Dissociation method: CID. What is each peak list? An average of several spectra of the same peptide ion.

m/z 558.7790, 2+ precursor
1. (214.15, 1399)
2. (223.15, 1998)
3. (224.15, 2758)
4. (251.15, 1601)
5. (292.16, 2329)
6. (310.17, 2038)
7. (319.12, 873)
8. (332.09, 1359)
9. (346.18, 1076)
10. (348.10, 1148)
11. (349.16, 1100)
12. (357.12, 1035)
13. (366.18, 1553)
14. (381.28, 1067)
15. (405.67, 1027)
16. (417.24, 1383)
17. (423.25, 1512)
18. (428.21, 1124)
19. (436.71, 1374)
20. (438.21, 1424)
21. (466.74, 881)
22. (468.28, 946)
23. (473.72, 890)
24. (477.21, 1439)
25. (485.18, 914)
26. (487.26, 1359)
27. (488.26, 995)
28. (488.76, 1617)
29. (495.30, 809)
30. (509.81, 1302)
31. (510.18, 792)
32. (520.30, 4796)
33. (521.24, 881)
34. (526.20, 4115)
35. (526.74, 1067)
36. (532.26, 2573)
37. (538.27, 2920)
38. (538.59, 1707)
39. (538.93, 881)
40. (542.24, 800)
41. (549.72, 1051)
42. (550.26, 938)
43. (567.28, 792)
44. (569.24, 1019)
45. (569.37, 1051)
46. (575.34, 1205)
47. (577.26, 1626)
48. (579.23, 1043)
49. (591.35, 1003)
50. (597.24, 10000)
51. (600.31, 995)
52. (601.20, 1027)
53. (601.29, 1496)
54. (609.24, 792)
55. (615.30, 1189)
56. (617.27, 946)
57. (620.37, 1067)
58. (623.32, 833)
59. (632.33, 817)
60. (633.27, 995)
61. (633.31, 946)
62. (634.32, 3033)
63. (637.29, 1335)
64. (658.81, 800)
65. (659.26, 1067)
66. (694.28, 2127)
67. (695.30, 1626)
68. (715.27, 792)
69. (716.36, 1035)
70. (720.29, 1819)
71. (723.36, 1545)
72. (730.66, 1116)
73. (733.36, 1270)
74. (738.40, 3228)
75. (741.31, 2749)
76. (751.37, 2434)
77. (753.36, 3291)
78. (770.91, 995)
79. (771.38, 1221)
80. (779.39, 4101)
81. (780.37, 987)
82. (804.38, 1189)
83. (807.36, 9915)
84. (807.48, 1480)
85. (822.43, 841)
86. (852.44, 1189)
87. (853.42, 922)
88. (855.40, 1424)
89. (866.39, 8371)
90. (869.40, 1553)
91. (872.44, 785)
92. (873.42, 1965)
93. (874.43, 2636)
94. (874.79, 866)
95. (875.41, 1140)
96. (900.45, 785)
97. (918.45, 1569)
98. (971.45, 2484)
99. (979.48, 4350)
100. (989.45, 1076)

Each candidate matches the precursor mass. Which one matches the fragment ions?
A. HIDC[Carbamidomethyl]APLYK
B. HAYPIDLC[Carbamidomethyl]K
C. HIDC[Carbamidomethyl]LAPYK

Final answer: A, HIDC[Carbamidomethyl]APLYK. b and y ions with a match: 13 for A, 2 for B and 9 for C.

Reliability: secure
Assignments:
a2: 223.15
b2: 251.15
y2-H2O: 292.16
y2: 310.17
b3: 366.18
y3: 423.25
y4: 520.30
b4: 526.20
p-NH3²⁺: 550.26
a5: 569.24
b5-H2O: 579.23
y5: 591.35
b5: 597.24
b6: 694.28
y6: 751.37
b7: 807.36
y7: 866.39
y8: 979.48